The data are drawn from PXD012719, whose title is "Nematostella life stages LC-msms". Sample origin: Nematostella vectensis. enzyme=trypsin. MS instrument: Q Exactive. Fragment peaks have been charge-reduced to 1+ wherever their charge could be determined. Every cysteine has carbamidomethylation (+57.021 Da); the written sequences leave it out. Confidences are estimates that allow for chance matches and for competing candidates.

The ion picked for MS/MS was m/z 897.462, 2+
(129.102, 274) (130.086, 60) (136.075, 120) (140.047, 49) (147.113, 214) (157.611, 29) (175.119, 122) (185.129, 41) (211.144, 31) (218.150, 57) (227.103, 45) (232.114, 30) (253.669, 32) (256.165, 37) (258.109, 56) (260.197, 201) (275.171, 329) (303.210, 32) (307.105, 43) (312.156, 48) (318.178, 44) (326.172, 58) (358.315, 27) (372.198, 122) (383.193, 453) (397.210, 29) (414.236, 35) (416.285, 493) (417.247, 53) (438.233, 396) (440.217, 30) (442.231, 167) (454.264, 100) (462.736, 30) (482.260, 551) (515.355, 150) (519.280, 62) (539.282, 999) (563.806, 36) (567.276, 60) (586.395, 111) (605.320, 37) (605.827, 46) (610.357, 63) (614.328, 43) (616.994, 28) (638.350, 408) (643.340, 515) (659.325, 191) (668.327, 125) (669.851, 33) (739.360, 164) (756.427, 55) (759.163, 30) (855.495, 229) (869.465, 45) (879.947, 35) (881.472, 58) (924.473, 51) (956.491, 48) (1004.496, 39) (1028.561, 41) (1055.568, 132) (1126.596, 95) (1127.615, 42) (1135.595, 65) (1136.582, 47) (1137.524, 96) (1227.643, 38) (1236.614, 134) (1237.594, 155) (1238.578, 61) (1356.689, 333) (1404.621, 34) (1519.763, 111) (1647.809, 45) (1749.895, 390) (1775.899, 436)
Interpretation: TNRWTPLSVATEYGAK
Confidence in the match: 99%
Modified residues: none; Molecular formula: C80H124N22O25; Theoretical neutral mass: 1792.9108 Da; Explained intensity: 32%; Cleavages seen: 11 of 15; Measured neutral mass: 1792.909 Da; Stretches of unproven order: T1-R3, W4-T5, P6-L7
Ion assignments:
- y1-H2O, 129.102
- y1-NH3, 130.086
- Imm-Y, 136.075
- y1, 147.113
- y2, 218.150
- y3, 275.171
- b3, 372.198
- y4, 438.233
- b9-H2O++, 519.280
- b10++, 563.806
- y5, 567.276
- b11-H2O++, 605.320
- b11-H2O++ iso1, 605.827
- b11++, 614.328
- b5, 659.325
- y6, 668.327
- b12-H2O++, 669.851
- y7, 739.360
- b7, 869.465
- b8, 956.491
- b9, 1055.568
- b10, 1126.596
- y11, 1135.595
- b11, 1227.643
- b12, 1356.689
- b13, 1519.763
- b15, 1647.809